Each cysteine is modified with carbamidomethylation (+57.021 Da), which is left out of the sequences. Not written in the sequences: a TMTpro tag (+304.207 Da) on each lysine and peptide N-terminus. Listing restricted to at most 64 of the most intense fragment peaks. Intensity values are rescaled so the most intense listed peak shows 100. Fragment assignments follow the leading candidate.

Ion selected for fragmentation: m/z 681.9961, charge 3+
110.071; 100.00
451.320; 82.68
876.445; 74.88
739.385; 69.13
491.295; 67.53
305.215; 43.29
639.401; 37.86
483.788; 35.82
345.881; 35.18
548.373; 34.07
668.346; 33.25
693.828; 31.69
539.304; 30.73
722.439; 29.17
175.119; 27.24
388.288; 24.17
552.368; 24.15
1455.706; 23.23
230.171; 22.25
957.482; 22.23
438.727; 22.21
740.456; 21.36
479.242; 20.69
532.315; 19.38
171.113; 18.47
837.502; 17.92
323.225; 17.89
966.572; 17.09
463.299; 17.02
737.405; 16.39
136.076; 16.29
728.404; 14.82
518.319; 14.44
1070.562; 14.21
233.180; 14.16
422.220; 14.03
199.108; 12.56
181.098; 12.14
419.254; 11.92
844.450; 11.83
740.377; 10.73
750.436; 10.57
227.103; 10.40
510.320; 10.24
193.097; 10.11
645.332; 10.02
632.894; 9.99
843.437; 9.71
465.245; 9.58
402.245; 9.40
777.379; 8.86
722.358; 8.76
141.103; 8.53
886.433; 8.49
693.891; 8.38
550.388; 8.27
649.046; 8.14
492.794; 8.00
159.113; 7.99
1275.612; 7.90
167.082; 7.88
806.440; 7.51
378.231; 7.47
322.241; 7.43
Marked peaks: 175.12 [y1] | 402.25 [y3] | 539.30 [y4] | 668.35 [y5] | 739.39 [y6] | 876.45 [y7] | 438.73 [y7(2+)] | 1275.61 [y11] | 491.30 [b1] | 722.36 [y6-NH3] | 1455.71 [y13-H3PO4] | 728.40 [b4-H3PO4] | 843.44 [b5-H3PO4] | 957.48 [b6-H3PO4] | 1070.56 [b7-H3PO4] | 463.30 [a1] | 110.07 [imm H] | 305.22 [whole tag]
Ranking:
- WPT[Phospho]GDNIHAEHQVR: 99%
Cleavages seen: 8 of 13
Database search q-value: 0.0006
Protein: Pumilio homolog 1 (PUM1, Q14671)
Position in protein: 110-123
Organism: Homo sapiens
Order not fixed by the main ion series: P2-T3, G4-I7, Q12-V13

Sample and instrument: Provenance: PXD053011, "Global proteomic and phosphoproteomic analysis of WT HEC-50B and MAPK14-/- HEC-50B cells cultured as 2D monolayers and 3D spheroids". Source species: Homo sapiens. The sample: strain: HEC-50B; material: cells; time: 12 days culture; extract: phosphopeptides (Fe-NTA enrichment); mixed conditions: wild type and MAPK14 knockout, 2D monolayer and 3D spheroid; fraction: 3. Digested with trypsin. MS/MS on Orbitrap Exploris 480, fragmentation by HCD.